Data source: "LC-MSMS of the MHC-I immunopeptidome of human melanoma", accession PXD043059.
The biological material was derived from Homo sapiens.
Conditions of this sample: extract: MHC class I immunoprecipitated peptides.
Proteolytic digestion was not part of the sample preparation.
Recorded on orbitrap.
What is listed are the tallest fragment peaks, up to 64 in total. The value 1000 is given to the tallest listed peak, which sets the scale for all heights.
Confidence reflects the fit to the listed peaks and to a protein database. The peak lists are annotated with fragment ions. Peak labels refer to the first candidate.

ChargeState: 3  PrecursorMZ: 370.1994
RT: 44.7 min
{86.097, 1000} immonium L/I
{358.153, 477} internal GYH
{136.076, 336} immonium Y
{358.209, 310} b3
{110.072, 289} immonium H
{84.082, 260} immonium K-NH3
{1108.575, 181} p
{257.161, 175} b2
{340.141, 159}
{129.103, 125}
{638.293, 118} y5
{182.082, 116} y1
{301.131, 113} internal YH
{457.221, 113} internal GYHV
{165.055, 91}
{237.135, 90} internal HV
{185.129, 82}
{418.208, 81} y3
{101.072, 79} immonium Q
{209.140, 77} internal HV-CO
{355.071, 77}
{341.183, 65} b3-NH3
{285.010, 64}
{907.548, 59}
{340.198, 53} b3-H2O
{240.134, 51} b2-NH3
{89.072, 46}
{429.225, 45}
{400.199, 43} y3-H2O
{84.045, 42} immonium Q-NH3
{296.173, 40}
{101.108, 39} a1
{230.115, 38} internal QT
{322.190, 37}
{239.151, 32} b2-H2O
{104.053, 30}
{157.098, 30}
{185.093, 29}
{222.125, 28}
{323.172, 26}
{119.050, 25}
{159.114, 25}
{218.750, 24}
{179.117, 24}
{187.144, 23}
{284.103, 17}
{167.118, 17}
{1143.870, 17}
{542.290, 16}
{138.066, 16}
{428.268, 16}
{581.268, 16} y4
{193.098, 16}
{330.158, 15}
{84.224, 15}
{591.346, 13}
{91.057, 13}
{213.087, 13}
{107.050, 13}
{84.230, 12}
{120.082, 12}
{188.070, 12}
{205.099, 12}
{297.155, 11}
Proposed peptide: KQTLGYHVY, high
Mods: none | Calculated mass: 1107.5713 Da | Error: +4.6 ppm | Explained intensity: 76% | Source protein: Nardilysin (NRDC, O43847) | Residues: 955-963 | Taxon: Homo sapiens | Observed mass: 1107.576 Da